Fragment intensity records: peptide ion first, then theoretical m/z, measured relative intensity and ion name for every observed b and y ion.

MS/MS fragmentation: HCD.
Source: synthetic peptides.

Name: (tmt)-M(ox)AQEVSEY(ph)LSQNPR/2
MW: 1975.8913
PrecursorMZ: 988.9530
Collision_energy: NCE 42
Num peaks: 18
175.119 34 y1
272.172 100 y2
377.206 18 b1
386.215 23 y3
448.243 4 b2
514.273 16 y4
576.301 5 b3
601.305 19 y5
705.344 10 b4
714.389 10 y6
804.412 5 b5
891.444 3 b6
1020.487 2 b7
1086.462 7 y8
1173.494 17 y9
1272.562 7 y10
1401.605 3 y11
1600.700 8 y13

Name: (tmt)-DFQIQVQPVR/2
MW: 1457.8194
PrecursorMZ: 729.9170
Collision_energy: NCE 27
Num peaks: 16
175.119 82 y1
345.197 100 b1
371.240 45 y3
492.266 29 b2
499.299 20 y4
598.367 15 y5
620.324 48 b3
726.426 35 y6
733.408 40 b4
839.510 26 y7
861.467 62 b5
960.535 57 b6
967.568 23 y8
1088.594 84 b7
1114.637 83 y9
1284.715 35 b9

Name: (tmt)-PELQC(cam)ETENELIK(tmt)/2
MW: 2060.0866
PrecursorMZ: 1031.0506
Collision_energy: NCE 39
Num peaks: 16
376.276 100 y1
456.266 99 b2
489.360 30 y2
569.350 41 b3
602.444 20 y3
697.408 43 b4
731.486 7 y4
845.529 10 y5
857.439 18 b5
986.481 26 b6
1075.620 5 y7
1087.529 11 b7
1216.572 13 b8
1330.615 17 b9
1459.657 14 b10
1572.741 6 b11

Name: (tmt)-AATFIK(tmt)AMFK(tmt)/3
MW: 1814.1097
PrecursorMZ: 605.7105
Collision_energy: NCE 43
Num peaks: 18
301.207 39 b1
372.244 31 b2
376.276 100 y1
473.292 33 b3
523.344 33 y2
541.843 11 y5²⁺
545.855 18 b6²⁺
581.373 24 b7²⁺
598.385 6 y6²⁺
620.361 30 b4
646.894 9 b8²⁺
654.385 25 y3
671.920 8 y7²⁺
722.444 11 y8²⁺
725.422 30 y4
733.445 17 b5
757.962 8 y9²⁺
1082.680 4 y5

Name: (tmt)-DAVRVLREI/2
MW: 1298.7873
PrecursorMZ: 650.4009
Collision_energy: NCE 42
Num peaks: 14
132.102 9 y1
336.206 27 b4²⁺
345.197 78 b1
416.234 48 b2
417.246 20 y3
478.306 98 y8²⁺
515.303 34 b3
520.332 59 b7²⁺
530.330 25 y4
584.854 47 b8²⁺
629.398 100 y5
883.556 14 b6
884.568 9 y7
955.605 11 y8